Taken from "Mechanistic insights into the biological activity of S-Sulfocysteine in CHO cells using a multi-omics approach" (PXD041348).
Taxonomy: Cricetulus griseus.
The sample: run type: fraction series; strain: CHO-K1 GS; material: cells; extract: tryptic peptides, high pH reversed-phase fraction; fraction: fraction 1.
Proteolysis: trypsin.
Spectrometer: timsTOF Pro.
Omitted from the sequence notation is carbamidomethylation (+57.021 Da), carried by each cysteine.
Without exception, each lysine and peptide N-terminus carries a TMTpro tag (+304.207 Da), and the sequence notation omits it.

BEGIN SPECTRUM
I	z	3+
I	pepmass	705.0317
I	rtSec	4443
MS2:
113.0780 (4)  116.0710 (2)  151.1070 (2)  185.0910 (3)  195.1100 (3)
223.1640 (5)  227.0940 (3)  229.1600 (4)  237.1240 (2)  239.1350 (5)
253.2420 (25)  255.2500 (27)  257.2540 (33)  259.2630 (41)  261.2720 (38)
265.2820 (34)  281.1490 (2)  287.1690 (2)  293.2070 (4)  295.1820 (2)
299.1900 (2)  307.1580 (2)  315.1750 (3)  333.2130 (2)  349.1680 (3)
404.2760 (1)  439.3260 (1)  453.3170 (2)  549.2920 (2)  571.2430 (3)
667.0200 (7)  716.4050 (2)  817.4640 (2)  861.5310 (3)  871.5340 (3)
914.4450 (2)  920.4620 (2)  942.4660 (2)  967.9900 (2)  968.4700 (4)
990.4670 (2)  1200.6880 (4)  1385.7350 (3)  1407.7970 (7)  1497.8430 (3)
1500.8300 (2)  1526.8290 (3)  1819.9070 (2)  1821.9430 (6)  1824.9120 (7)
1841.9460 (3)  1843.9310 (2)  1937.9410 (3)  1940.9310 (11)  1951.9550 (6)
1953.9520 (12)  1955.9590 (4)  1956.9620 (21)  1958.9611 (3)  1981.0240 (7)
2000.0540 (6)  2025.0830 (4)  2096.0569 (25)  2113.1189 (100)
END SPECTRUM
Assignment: VVRPDSELGERPPEDN
Chance of being right: 45%
Runners-up: none found
Precursor neutral mass: 2112.073 Da
Ions assigned: b15 at 1981.0240 | b8 at 1200.6880 | b5 at 871.5340 | y5 at 571.2430 | b1 at 404.2760